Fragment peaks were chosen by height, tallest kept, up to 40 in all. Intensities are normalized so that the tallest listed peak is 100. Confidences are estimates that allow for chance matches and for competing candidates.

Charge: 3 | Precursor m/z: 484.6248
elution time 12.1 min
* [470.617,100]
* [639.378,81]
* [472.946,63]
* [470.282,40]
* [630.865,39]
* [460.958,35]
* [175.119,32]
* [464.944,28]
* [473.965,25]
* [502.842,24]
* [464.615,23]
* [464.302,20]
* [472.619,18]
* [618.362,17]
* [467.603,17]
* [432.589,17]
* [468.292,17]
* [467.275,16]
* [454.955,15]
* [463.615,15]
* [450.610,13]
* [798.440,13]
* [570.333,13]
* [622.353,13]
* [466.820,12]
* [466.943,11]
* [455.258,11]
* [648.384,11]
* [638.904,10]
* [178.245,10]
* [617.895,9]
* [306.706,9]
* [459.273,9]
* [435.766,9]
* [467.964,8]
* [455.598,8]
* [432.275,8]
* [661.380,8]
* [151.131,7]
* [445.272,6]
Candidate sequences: {"RRKGRHMGIGKR": 0.90}
Elemental formula: C59H110N28O13S
Share of listed intensity explained: 25%
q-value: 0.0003
Source protein: Large ribosomal subunit protein eL19 (RPL19, P84098)
Neutral mass: 1450.853 Da
Order not shown by the fragments: K3-R5, M7-K11
Fragment assignments: 175.119 -> y1, 432.589 -> y11^3+, 570.333 -> y10^2+, 630.865 -> b11-NH3^2+, 639.378 -> b11^2+, 648.384 -> y11^2+, 661.380 -> y6, 798.440 -> y7

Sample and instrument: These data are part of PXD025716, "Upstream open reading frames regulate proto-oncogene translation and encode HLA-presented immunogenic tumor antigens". Species sampled: Homo sapiens. Sample details: material: CD34-enriched hematopoietic progenitor cells from mobilized blood; clinical group: benign (no hematological malignancy); extract: HLA class I peptides (W6/32 immunoaffinity); method: nano-LC-MS/MS, Orbitrap Fusion Lumos, CID, positive. No protease step here; the peptides were measured undigested. MS/MS fragmentation: CID.